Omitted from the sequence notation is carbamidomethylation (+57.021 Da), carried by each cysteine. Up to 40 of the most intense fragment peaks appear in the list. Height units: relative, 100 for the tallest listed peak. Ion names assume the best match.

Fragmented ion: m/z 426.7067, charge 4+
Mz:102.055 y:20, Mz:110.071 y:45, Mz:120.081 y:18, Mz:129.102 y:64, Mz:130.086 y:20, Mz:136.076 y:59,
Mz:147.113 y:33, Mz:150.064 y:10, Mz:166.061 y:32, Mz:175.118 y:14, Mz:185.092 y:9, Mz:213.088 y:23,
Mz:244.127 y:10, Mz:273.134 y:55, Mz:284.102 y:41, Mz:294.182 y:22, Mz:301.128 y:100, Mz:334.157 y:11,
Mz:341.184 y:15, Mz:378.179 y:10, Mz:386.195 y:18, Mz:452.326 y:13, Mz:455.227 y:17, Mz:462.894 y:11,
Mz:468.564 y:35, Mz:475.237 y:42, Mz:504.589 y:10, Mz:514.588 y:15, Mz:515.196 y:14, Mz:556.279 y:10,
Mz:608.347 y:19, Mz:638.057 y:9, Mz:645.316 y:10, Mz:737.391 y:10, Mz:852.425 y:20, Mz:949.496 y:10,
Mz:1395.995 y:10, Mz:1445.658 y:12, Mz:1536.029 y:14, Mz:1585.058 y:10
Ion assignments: Imm-E 102.055; Imm-H 110.071; Imm-F 120.081; y1-18 129.102; y1-17 130.086; Imm-Y 136.076; y1 147.113; internal-PD-28 185.092; internal-PD 213.088; a2 273.134; y2 294.182; b2 301.128; internal-PDK 341.184; b6(2+) 378.179; internal-PDKN 455.227; y12(3+) 468.564; y8(2+) 475.237; y5 608.347; y11-17(2+) 645.316; y6 737.391; y7 852.425
ID: YHPDKNPN[+0.9840]EGEKFK
Match confidence: 60%
Also possible: YHPDKNPDEGEKFK 40%
The fragments do not clearly separate these candidates.

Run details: The origin of the sample is Homo sapiens. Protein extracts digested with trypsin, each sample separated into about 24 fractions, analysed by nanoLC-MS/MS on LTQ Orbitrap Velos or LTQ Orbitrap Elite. Protease: trypsin. Fragmentation was carried out by HCD.